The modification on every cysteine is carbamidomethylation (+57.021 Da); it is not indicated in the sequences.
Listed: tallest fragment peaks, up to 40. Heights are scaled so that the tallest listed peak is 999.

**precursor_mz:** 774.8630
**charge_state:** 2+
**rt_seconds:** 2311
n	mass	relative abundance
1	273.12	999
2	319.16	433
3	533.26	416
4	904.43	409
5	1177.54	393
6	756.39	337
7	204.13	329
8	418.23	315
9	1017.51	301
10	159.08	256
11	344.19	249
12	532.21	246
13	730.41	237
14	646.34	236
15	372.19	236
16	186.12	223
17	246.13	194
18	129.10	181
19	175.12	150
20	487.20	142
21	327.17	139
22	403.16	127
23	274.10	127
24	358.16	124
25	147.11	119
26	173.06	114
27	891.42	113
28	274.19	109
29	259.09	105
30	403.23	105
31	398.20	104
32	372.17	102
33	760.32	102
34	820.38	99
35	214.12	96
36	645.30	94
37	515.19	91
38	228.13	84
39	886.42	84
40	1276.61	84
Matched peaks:
  147.11 y1 +K
  204.13 y2 +G
  319.16 y3 +D
  418.23 y4 +V
  533.26 y5 +D
  646.34 y6 +I
  904.43 y8 +EE
  1017.51 y9 +I
  1177.54 y10 +C
  1276.61 y11 +V
  159.08 b2 +TG
  273.12 b3 +N
  372.19 b4 +V
  129.10 y1-H2O
  186.12 y2-H2O
  886.42 y8-H2O
  515.19 b5-NH3
  344.19 a4
  173.06 int(DG)
  214.12 int(NV)
  259.09 int(EE)
  358.16 int(EID)
  403.16 int(CIE)
  487.20 int(EEID)
  532.21 int(CIEE)
Rank 1: TGNVCIEEIDVDGK 0.99
PTMs: only the fixed ones | Share of listed intensity explained: 75% | Bond coverage: 11 of 13 | From protein: Lamin-B1 (LMNB1, P20700) | Precursor neutral mass: 1547.711 Da | Order not fixed by the main ion series: T1-G2

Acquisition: This one is from Homo sapiens. Sample details: clinical group: histologically normal; time: adult; material: monocytes; extract: basic reversed-phase peptide fractionation; method: basic reversed-phase fractionation, LTQ Orbitrap Elite; fraction: 14. Tandem mass spectra were obtained by HCD.